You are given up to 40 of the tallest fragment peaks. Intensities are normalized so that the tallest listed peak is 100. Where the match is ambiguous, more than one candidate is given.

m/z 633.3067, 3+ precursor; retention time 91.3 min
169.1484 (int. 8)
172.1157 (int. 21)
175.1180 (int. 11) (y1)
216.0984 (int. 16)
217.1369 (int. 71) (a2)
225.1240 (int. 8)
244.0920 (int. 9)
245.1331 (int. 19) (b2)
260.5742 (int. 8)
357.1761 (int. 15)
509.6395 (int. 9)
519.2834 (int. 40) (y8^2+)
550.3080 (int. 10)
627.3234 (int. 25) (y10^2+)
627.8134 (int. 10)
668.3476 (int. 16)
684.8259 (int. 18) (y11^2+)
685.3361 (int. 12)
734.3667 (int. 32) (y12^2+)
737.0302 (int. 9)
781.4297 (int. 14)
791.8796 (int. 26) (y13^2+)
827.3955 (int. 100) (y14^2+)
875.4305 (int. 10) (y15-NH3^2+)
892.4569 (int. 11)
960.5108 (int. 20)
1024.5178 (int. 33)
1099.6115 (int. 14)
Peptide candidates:
- MIADVDTDSPREVFFR | highly likely, 90%
Modifications: none; Intensity explained: 59%; Bond coverage: 7 of 15; Protein: Apoptosis regulator BAX (Bax, Q07813); Position in protein: 79-94; Taxon: Mus musculus; Observed mass: 1896.898 Da; Stretches of unproven order: M1-I2, T7-D8, S9-F15

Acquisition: Sample: Mus musculus. Digested with trypsin. Which instrument and fragmentation? Orbitrap Exploris 480 and HCD.